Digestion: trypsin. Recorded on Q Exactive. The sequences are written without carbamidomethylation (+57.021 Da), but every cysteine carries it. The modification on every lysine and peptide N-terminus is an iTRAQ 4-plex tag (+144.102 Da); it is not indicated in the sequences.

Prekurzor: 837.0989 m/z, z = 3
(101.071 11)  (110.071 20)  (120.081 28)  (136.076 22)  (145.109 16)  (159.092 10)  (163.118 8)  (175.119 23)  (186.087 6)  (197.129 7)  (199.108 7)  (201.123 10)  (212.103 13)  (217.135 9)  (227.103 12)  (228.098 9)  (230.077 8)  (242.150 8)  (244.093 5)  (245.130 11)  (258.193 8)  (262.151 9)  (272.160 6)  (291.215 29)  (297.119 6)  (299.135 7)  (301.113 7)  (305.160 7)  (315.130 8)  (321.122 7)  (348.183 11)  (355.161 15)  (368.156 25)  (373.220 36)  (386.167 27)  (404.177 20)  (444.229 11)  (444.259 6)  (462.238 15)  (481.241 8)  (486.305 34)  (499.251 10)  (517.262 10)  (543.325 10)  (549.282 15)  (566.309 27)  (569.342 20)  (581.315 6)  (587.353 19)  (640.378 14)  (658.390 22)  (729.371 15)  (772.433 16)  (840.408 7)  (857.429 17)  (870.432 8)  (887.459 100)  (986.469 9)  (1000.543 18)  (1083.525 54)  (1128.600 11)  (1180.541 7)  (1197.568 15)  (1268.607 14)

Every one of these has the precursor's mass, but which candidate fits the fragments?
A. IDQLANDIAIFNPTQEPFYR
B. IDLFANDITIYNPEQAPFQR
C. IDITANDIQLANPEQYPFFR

C
Matching b and y ions: 3 for A, 4 for B and 17 for C.

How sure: confident, 99%
Ions assigned: 175.12 = y1 +R, 566.31 = y4 +PFF, 729.37 = y5 +Y, 857.43 = y6 +Q, 986.47 = y7 +E, 1083.53 = y8 +P, 1197.57 = y9 +N, 1268.61 = y10 +A, 258.19 = b1 +I, 373.22 = b2 +D, 486.31 = b3 +I, 587.35 = b4 +T, 658.39 = b5 +A, 772.43 = b6 +N, 887.46 = b7 +D, 1000.54 = b8 +I, 1128.60 = b9 +Q, 305.16 = y2-NH3, 549.28 = y4-NH3, 840.41 = y6-NH3, 1180.54 = y9-NH3, 569.34 = b4-H2O, 640.38 = b5-H2O, 870.43 = b7-NH3, 186.09 = internal-AN, 199.11 = internal-PE-CO, 212.10 = internal-NP, 217.14 = internal-PF-CO, 227.10 = internal-PE, 230.08 = internal-ND, 242.15 = internal-IQ, 245.13 = internal-PF, 301.11 = internal-AND, 355.16 = internal-PEQ, 101.07 = Q immonium, 120.08 = F immonium, 136.08 = Y immonium, 145.11 = whole tag